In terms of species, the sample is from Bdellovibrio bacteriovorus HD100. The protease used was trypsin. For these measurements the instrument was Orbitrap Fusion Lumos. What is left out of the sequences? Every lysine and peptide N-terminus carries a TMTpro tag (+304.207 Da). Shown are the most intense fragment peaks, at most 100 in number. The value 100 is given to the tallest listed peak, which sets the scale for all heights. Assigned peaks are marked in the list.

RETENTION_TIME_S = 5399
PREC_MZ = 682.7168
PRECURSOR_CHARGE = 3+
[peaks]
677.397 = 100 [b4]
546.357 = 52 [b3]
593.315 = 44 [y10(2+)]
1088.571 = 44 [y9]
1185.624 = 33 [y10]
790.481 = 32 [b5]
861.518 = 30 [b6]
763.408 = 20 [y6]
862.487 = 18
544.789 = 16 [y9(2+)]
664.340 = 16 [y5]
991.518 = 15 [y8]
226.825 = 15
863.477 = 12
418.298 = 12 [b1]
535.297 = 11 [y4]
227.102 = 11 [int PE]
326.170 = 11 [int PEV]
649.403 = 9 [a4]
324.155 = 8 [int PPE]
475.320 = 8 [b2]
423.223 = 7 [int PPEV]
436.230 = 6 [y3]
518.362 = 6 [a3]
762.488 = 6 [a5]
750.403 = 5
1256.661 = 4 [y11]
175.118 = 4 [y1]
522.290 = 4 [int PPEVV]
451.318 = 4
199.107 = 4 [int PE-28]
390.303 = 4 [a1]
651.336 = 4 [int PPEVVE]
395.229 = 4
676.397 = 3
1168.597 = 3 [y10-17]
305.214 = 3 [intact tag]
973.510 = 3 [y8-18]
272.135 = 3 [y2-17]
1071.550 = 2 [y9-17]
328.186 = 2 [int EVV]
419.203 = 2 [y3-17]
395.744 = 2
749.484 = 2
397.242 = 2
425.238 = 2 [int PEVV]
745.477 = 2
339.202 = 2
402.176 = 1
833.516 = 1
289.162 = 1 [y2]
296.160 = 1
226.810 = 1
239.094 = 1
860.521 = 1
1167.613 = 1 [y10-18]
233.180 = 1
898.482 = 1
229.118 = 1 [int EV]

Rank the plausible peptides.
LGAMIAPPEVVEVFNR (99%)

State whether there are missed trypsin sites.
No missed sites.